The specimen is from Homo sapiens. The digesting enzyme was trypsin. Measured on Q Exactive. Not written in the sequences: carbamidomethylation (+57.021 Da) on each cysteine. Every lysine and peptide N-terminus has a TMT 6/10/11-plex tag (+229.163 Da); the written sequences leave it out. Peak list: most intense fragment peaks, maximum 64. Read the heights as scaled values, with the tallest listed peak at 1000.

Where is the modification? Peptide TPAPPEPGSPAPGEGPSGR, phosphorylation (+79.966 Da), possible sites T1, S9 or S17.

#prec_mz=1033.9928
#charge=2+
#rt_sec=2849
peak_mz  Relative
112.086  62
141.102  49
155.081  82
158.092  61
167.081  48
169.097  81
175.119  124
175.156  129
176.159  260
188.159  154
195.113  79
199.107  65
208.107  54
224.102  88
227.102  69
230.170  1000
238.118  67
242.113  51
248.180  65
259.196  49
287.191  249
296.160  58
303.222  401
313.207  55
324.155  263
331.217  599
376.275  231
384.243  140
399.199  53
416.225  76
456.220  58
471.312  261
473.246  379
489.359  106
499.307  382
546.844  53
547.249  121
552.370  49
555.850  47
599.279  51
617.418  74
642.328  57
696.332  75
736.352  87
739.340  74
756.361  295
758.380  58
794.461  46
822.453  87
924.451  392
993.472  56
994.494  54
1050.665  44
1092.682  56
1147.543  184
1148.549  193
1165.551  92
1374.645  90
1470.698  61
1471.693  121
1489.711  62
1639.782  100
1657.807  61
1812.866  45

S9 accounts for b1 at 331.217, b3 at 499.307 and b6 at 822.453, which T1 cannot do. S9 accounts for y5 at 473.246, y8 at 756.361 and y10 at 924.451, which S17 cannot do. The site is S9, and the peptide is written TPAPPEPGS[+79.9663]PAPGEGPSGR.

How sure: 99%
Identified fragments: [(175.119, "y1"), (416.225, "y4"), (473.246, "y5"), (756.361, "y8"), (924.451, "y10"), (331.217, "b1"), (499.307, "b3"), (822.453, "b6"), (158.092, "y1-NH3"), (399.199, "y4-NH3"), (456.220, "y5-NH3"), (739.340, "y8-NH3"), (993.472, "y11-H3PO4"), (1147.543, "y13-H3PO4"), (1470.698, "y16-H3PO4"), (303.222, "a1"), (471.312, "a3"), (794.461, "a6"), (141.102, "internal PA-CO"), (155.081, "internal PG"), (169.097, "internal PA"), (195.113, "internal PP"), (199.107, "internal PE-CO"), (224.102, "internal GPS-H2O"), (227.102, "internal PE"), (242.113, "internal GPS"), (324.155, "internal PPE"), (112.086, "Imm-R-NH3"), (230.170, "intact tag"), (1148.549, "y13-H3PO4 isotope")]